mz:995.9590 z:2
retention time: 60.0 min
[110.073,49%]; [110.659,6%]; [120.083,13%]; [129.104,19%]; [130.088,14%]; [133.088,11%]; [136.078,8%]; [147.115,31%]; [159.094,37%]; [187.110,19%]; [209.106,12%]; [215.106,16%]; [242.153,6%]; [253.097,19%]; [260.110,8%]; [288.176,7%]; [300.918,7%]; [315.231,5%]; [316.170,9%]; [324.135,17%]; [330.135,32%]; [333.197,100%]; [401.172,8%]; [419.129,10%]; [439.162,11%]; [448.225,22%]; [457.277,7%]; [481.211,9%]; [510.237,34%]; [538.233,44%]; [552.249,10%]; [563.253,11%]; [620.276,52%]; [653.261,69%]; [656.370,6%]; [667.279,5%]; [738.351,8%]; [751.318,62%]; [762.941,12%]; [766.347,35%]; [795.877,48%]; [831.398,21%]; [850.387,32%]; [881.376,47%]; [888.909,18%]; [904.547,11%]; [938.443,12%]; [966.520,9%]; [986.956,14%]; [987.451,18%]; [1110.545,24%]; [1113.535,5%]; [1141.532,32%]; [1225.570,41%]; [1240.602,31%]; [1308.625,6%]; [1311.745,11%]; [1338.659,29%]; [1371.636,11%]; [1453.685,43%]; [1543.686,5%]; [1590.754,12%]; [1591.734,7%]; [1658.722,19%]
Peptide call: DVDAHDIDIFVMGDDWK, 99%
Mods: none; Chemical formula: C88H127N21O30S; Precursor error: +12.9 ppm; Backbone bonds with an ion: 15 of 16; Source protein: Glycerol-3-phosphate cytidylyltransferase (tagD, A0A1D2L505); Species: Brochothrix thermosphacta; Observed mass: 1989.903 Da; Stretches of unproven order: I9-F10
Peak annotations:
333.197  y(2)
653.261  b(6)
751.318  y(6)
620.276  y(5)
110.073  immonium H
795.877  y(13)++
881.376  b(8)
538.233  b(5)
1453.685  y(12)
1225.570  y(10)
159.094  immonium W
766.347  b(7)
510.237  a(5)
330.135  b(3)
850.387  y(7)
1141.532  b(10)
147.115  y(1)
1240.602  b(11)
1338.659  y(11)
1110.545  y(9)
448.225  y(3)
831.398  y(14)++
1658.722  b(15)
187.110  a(2)
129.104  y(1)-H2O
253.097  int. HD
987.451  p-NH3++
888.909  y(15)++
324.135  int. DAH
215.106  b(2)
130.088  y(1)-NH3
986.956  p-H2O++
120.083  immonium F
1590.754  y(13)
209.106  int. AH
938.443  y(16)++
439.162  int. DAHD
563.253  y(4)
1371.636  b(12)
419.129  int. MGDD
316.170  y(2)-NH3
481.211  int. HDID
738.351  a(7)
401.172  b(4)
1113.535  a(10)
1543.686  b(14)

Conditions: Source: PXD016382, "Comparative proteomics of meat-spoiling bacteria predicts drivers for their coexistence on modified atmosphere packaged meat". The sample: material: bacterial cells; medium: meat simulation medium; time: exponential growth phase. The peptides come from proteins digested with trypsin. The spectra come from Q Exactive HF-X, and fragmentation was by HCD.